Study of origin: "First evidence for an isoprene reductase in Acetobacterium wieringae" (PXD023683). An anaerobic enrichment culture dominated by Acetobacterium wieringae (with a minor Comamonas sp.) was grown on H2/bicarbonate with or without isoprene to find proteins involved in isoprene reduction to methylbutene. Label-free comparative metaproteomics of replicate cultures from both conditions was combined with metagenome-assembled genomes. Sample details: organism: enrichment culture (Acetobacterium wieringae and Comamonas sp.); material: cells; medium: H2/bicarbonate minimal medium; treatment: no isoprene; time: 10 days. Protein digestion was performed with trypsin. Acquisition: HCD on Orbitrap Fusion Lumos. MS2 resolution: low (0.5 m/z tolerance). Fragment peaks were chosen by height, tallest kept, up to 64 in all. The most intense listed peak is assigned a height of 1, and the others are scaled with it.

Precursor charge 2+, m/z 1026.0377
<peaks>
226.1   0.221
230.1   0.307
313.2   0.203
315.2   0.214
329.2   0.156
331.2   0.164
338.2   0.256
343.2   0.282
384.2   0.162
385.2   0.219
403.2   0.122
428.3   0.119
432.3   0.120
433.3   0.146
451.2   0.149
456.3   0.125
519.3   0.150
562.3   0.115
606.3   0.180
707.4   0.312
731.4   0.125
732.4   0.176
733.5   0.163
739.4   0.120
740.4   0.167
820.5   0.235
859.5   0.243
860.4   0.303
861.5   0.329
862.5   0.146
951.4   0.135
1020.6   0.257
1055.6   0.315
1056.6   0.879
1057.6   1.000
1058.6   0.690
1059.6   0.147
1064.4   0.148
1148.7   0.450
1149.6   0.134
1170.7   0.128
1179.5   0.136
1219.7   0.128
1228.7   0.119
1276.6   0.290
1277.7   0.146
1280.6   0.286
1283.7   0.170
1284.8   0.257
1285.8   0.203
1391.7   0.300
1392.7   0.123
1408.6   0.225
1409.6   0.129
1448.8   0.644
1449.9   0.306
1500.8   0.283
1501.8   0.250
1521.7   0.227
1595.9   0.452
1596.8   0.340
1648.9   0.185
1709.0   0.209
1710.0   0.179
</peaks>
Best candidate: ATAVLFGDGAGATVLTSGDSLK (confident, 99%)
Modifications: none | Molecular formula: C89H147N23O32 | Calculated monoisotopic mass: 2050.0582 Da | Precursor error: +1.3 ppm | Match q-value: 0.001 | Observed mass: 2050.061 Da
Peak identities: 315.2 = a4 | 329.2 = y3-H2O | 343.2 = b4 | 428.3 = a5 | 456.3 = b5 | 519.3 = y5 | 606.3 = y6 | 707.4 = y7 | 820.5 = y8 | 1020.6 = y10 | 1148.7 = y12 | 1149.6 = y12+i | 1219.7 = y13 | 1276.6 = y14 | 1277.7 = y14+i | 1391.7 = y15 | 1392.7 = y15+i | 1448.8 = y16 | 1449.9 = y16+i | 1595.9 = y17 | 1596.8 = y17+i | 1709.0 = y18 | 1710.0 = y18+i